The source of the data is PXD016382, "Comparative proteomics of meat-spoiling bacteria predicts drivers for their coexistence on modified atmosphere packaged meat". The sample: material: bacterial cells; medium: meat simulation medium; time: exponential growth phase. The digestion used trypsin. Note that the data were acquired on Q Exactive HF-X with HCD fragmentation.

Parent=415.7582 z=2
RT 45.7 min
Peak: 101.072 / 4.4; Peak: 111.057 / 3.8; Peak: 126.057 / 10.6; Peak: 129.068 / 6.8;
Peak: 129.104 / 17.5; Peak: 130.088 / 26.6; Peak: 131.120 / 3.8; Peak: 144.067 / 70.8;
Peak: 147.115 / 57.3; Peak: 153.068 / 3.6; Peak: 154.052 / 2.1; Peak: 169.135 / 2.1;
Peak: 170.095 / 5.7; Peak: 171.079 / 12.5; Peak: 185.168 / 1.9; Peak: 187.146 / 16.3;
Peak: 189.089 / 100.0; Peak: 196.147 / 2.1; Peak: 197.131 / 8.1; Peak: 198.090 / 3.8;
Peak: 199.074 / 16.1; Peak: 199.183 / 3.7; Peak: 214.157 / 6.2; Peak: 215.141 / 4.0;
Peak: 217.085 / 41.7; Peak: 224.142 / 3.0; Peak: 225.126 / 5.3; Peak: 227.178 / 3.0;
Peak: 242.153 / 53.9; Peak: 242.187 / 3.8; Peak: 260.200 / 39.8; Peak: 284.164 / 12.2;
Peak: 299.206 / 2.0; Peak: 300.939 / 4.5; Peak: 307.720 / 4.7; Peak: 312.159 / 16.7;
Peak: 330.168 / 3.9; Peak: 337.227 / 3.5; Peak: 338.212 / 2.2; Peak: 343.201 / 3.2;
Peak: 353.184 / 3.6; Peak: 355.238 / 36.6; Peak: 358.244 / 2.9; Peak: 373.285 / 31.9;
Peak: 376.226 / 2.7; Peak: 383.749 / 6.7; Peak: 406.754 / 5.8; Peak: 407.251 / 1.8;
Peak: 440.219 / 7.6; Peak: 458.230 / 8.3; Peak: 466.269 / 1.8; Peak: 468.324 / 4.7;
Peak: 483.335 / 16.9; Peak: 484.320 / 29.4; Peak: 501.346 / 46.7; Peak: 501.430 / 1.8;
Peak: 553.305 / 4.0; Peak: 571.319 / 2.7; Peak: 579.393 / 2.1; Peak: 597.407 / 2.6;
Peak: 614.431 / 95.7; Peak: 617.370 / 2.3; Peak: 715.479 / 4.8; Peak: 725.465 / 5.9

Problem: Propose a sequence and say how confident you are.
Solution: DTLQILK
Certainty: almost certain
Runners-up: none found

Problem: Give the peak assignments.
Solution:
Q immonium	101.07
y1-H2O	129.10
y1-NH3	130.09
y1	147.12
int(TL-CO)	187.15
a2	189.09
int(TL-H2O)	197.13
b2-H2O	199.07
int(IL-CO)	199.18
int(LQ-CO)	214.16
int(TL)	215.14
b2	217.09
int(IL)	227.18
int(LQ)	242.15
y2-H2O	242.19
y2	260.20
y5-NH3++	299.21
y5++	307.72
b3-H2O	312.16
b3	330.17
int(TLQ)	343.20
int(LQI)	355.24
y6++	358.24
y3	373.29
precursor-H2O++	406.75
b4-H2O	440.22
b4	458.23
int(LQIL)	468.32
y4-H2O	483.34
y4-NH3	484.32
y4	501.35
b5-H2O	553.31
b5	571.32
y5-NH3	597.41
y5	614.43
y6	715.48

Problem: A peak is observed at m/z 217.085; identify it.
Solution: The m/z 217.085 peak is b2, meaning the first 2 residues (DT), charge 1+.

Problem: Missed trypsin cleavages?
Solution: The peptide contains none.